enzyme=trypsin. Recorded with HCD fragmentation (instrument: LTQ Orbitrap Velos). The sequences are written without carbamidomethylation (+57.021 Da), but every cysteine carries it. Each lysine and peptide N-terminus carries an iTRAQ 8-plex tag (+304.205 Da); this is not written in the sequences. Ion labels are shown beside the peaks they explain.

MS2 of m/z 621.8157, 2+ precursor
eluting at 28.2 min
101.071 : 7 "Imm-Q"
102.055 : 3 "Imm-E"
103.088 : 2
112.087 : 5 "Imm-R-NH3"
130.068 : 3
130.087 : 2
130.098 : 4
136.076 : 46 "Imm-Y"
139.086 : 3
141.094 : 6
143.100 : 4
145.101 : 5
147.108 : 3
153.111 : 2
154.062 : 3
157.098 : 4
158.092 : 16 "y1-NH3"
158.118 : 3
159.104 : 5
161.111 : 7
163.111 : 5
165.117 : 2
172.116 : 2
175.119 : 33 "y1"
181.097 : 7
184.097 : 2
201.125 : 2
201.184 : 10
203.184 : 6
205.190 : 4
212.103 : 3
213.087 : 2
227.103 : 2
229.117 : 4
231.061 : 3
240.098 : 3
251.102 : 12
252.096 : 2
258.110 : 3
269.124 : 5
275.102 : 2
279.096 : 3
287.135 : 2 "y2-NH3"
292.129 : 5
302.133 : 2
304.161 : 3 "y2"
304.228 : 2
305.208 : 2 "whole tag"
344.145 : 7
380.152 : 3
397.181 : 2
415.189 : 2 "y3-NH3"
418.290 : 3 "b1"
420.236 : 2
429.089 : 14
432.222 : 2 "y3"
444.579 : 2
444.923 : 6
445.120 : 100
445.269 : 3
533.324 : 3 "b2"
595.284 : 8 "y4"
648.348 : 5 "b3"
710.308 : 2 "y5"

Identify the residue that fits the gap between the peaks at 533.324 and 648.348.
A residue mass of 115.027, that of aspartate (D), matches the observed gap of 115.024.

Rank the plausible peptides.
LDDYQER [confident, 99%]

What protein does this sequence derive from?
Caprin-1 (Caprin1, Q5M9G3, Rattus norvegicus), residues 73 to 79 (other genes whose proteins hold it: 1).